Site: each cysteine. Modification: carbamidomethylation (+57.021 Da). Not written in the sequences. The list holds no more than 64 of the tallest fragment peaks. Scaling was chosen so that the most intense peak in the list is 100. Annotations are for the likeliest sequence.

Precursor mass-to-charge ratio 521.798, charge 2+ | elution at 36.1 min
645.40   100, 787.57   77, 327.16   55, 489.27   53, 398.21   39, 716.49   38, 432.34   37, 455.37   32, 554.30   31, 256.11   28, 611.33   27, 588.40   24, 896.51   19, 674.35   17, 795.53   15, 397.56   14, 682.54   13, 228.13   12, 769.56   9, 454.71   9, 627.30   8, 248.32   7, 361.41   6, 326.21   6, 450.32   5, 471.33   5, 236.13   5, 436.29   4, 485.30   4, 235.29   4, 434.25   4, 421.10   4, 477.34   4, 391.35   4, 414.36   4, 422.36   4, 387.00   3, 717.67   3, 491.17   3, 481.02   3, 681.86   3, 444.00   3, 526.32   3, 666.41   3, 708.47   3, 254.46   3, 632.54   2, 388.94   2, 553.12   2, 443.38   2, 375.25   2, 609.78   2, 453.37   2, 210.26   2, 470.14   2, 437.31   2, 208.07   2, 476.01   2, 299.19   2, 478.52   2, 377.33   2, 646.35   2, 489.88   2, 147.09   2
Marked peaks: 147.09 (y1); 228.13 (a3); 248.32 (y2); 256.11 (b3); 299.19 (a4); 327.16 (b4); 361.41 (y3); 398.21 (b5); 414.36 (y4-18); 432.34 (y4); 455.37 (b6); 471.33 (y5-18); 489.27 (y5); 526.32 (a7); 554.30 (b7); 588.40 (y6); 611.33 (b8); 645.40 (y7); 646.35 (y7 M+1); 682.54 (b9); 716.49 (y8); 717.67 (y8 M+1); 769.56 (y9-18); 787.57 (y9); 795.53 (b10); 896.51 (b11)
Peptide call: [Formyl]-AGVAAGVGALTK, probability 90%
Formula: C45H79N13O15 | Theoretical neutral mass: 1041.5819 Da | Matched intensity: 81% | Protein: Lipoprotein (MXAN_5683, Q1D0K2) | Position in protein: 335-346 | Precursor neutral mass: 1041.581 Da | Stretches of unproven order: A1-V3

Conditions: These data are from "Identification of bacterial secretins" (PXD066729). Sample details: organism: Microcoleus autumnalis (Phormidium autumnale); material: cell envelope. Digestion enzyme: trypsin. These are CID spectra acquired on LTQ Orbitrap Elite. Fragment m/z values are accurate only to about 0.5.